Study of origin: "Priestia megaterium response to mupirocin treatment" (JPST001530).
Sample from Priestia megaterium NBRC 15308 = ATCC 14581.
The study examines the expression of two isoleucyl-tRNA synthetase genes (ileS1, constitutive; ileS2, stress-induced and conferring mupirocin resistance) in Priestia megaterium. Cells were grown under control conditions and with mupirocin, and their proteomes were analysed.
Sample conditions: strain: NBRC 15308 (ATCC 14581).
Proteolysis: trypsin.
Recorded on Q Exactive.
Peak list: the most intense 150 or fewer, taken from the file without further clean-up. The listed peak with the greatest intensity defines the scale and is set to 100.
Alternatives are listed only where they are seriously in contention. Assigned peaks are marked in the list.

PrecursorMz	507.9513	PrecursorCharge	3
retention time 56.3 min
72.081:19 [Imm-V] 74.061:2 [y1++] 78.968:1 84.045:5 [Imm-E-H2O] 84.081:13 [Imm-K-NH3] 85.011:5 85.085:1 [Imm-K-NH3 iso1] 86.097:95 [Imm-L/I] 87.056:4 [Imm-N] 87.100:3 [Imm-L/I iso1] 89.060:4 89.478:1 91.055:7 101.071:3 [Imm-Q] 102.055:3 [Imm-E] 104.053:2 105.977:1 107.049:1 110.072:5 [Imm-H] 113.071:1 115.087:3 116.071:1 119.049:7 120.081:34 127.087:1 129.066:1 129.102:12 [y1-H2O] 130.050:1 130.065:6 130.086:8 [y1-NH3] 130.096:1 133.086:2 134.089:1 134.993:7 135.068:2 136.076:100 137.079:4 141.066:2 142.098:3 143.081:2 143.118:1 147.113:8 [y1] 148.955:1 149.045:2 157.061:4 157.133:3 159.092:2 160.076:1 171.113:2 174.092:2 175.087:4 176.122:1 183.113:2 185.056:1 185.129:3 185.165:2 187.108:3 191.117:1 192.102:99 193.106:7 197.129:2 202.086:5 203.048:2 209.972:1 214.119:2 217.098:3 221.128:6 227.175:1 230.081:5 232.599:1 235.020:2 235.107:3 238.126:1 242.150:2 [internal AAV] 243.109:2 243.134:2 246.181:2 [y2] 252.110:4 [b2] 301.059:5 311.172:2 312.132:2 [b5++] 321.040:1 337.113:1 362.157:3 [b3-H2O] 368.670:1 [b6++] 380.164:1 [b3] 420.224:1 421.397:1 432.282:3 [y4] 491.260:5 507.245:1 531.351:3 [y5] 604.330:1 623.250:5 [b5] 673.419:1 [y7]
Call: HNQENILAAVSVVK - secure, 99%
Mods: none
Chemical formula: C66H112N20O21
Calculated mass: 1520.8311 Da
Precursor error: +0.6 ppm
Bond coverage: 9 of 13
Organism: Priestia megaterium